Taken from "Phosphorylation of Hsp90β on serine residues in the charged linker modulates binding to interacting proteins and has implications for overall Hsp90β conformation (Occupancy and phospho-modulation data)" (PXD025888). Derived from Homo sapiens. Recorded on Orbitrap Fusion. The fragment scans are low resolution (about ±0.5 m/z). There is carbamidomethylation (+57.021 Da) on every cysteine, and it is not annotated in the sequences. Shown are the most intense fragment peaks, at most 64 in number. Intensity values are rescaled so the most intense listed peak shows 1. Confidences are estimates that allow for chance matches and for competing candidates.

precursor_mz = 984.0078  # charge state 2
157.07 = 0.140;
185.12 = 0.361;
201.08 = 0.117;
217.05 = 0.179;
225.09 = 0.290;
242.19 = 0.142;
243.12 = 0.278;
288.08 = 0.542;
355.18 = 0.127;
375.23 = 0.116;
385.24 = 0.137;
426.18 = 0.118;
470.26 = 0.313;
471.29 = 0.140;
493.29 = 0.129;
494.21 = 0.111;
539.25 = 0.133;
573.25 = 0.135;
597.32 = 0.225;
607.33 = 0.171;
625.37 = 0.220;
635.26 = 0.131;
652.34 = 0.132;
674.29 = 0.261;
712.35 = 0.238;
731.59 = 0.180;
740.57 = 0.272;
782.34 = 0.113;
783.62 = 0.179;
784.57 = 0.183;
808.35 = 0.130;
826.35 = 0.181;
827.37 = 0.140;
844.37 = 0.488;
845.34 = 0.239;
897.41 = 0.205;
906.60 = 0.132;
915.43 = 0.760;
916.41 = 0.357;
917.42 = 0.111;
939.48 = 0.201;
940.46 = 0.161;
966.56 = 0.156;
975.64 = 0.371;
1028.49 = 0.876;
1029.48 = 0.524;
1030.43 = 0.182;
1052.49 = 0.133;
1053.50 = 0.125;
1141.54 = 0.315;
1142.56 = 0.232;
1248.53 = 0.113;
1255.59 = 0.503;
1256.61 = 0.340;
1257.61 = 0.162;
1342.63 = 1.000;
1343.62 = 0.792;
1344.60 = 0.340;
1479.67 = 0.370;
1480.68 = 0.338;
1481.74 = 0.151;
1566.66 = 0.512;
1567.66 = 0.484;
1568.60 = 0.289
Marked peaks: 185.12 [y1 +R[Label:13C(6)15N(4)]]; 385.24 [y3 +AE]; 573.25 [y5 +GM]; 674.29 [y6 +T]; 844.37 [y8 +GI]; 915.43 [y9 +A]; 1028.49 [y10 +I]; 1141.54 [y11 +I]; 1255.59 [y12 +N]; 1342.63 [y13 +S]; 1479.67 [y14 +H]; 740.57 [y14++]; 1566.66 [y15 +S]; 157.07 [b2 +GV]; 288.08 [b3 +M]; 625.37 [b6 +ISH]; 712.35 [b7 +S]; 826.35 [b8 +N]; 939.48 [b9 +I]; 1052.49 [b10 +I]; 897.41 [y9-H2O]; 607.33 [b6-H2O]; 808.35 [b8-H2O]; 597.32 [a6]; 470.26 [b5-H2O or b9++]; 845.34 [y8 13C]; 916.41 [y9 13C]; 1029.48 [y10 13C]; 1142.56 [y11 13C]; 1256.61 [y12 13C]; 1343.62 [y13 13C]; 1480.68 [y14 13C]; 1567.66 [y15 13C]
Sequences that fit:
  GVMISHSNIIAGITGMAER[Label:13C(6)15N(4)] (99%)
Mods: a heavy SILAC label on R19 | Monoisotopic mass: 1966.0004 Da | Mass error: +0.3 ppm | Backbone bonds with an ion: 14 of 18